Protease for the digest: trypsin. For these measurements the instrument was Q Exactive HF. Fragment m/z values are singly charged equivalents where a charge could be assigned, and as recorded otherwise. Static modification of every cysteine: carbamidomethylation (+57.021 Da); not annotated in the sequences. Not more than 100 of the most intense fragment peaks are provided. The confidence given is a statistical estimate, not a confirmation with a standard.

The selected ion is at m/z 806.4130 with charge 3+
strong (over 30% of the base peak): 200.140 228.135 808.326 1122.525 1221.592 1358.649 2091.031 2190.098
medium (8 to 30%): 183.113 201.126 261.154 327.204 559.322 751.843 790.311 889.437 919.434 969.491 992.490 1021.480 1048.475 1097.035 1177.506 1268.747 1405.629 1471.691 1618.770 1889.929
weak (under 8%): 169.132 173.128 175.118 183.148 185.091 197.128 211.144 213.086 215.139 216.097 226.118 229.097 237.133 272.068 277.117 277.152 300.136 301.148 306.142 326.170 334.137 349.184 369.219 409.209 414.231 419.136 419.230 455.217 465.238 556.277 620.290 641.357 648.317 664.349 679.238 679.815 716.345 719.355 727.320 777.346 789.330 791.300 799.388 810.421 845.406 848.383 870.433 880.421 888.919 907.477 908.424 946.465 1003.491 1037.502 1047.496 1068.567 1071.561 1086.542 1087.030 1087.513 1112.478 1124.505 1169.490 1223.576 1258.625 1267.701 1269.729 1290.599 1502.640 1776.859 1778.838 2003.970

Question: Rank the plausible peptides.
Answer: {"NIVSNISAFIHVTNSTCPLSSR": 0.99}

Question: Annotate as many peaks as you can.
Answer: 200.14 is a2 | 2190.10 is y20 | 1358.65 is y12 | 1122.53 is y10 | 2091.03 is y19 | 228.14 is b2 | 1221.59 is y11 | 327.20 is b3 | 559.32 is y5 | 889.44 is y8-H2O | 1618.77 is y14 | 969.49 is b18-H2O++ | 1021.48 is y9 | 1889.93 is y17 | 1087.03 is y20-NH3++ | 679.82 is y12++ | 175.12 is y1 | 2003.97 is y18 | 719.36 is y6 | 301.15 is internal VSN | 845.41 is y15++ | 349.18 is y3 | 414.23 is b4 | 1086.54 is y20-H2O++ | 216.10 is internal TN | 419.23 is internal ISAF | 211.14 is internal PL | 183.15 is internal PL-CO | 237.13 is internal HV | 641.36 is b6 | 1037.50 is y19-NH3++ | 1776.86 is y16 | 880.42 is y16-NH3++

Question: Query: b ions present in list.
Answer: b2, b3, b4 and b6.

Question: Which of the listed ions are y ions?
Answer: y1, y3, y5, y6, y9, y10, y11, y12, y14, y15, y16, y17, y18, y19 and y20.

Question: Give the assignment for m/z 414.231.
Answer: m/z: 414.231 | Ion: b4 | Description: the first 4 residues (NIVS), charge 1+

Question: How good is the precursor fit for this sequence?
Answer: theoretical_mz=806.4129; error=+0.1 ppm.